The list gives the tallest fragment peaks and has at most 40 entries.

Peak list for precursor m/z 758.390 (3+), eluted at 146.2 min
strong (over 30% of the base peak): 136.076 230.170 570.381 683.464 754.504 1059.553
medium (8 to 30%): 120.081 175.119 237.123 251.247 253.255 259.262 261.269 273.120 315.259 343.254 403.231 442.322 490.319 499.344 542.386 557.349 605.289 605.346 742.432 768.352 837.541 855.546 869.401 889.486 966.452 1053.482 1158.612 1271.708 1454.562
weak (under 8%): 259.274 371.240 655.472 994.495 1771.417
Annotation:
y1 +R 175.119
y3 +LD 403.231
y5 +SD 605.289
y6 +Y 768.352
y7 +T 869.401
y8 +P 966.452
y9 +S 1053.482
b1 +(+229.16)-L 343.254
b2 +V 442.322
b3 +G 499.344
b4 +A 570.381
b5 +L 683.464
b6 +A 754.504
b7 +T 855.546
y2-17 273.120
b7-18 837.541
a1 315.259
a4 542.386
a5 655.472
Y immonium 136.076
cleaved tag 230.170
Assignment: (+229.16)-LVGALATYSDSPTYSDLDR, probability 99%
Modified residues: a TMT 6/10/11-plex tag on the N-terminus

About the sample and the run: Derived from Mytilus galloprovincialis. The study tests how two cryoprotectants, dimethyl sulfoxide and ethylene glycol, affect Mediterranean mussel oocytes, either alone with flash freezing or followed by monitored slow freezing, against seawater controls. Oocytes from four females were split into five treatments. The 20 samples were TMT-labelled and pooled, so each run holds a mix of conditions. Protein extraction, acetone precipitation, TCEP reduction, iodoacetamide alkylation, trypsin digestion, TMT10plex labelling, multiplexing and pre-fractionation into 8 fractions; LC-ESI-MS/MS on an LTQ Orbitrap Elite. Sample details: material: oocytes; multiplexed conditions: seawater control, DMSO 1.5 M, ethylene glycol 1.5 M, each cryoprotectant with flash freezing or monitored slow freezing; fraction: 4. The digesting enzyme was trypsin. The instrument was LTQ Orbitrap Elite.